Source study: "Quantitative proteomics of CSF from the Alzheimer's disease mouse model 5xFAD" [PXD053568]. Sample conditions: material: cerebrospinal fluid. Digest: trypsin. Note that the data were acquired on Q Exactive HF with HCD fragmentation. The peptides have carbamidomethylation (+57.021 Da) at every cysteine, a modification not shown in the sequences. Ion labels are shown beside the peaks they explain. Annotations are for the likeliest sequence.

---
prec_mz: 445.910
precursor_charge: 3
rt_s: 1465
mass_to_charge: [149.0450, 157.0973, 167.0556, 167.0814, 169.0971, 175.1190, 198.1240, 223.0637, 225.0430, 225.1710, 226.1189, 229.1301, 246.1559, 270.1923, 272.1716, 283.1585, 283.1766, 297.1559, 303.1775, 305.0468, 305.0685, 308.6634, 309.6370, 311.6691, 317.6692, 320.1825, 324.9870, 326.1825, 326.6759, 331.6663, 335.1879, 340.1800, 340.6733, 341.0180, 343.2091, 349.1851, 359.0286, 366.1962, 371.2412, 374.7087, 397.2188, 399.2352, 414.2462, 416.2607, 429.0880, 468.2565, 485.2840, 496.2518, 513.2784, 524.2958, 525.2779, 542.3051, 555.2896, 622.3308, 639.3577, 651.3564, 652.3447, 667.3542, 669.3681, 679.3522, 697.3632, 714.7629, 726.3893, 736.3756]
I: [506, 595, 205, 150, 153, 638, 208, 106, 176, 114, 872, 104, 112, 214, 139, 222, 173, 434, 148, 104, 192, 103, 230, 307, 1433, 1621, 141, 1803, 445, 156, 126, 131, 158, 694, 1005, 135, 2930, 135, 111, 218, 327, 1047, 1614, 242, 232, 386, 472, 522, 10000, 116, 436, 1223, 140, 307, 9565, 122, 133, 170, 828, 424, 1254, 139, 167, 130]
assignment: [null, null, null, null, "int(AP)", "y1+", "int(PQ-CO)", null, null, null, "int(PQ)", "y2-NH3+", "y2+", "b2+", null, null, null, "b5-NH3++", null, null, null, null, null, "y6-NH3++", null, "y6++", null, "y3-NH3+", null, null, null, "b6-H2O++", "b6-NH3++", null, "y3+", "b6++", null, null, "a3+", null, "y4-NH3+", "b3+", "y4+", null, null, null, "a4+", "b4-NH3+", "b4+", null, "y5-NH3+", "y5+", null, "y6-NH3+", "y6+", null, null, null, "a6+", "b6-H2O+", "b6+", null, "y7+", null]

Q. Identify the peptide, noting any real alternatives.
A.
1. RLENPSPQAPAR - 0.99

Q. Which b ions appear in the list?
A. b2, b3, b4 and b6.

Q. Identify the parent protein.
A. ProSAAS (Pcsk1n, Q9QXV0), residues 242 to 253.

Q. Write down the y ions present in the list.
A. y1, y2, y3, y4, y5, y6 and y7.

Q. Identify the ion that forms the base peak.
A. Peak at m/z 513.2784, assigned b4+: the first 4 residues (RLEN), charge 1+.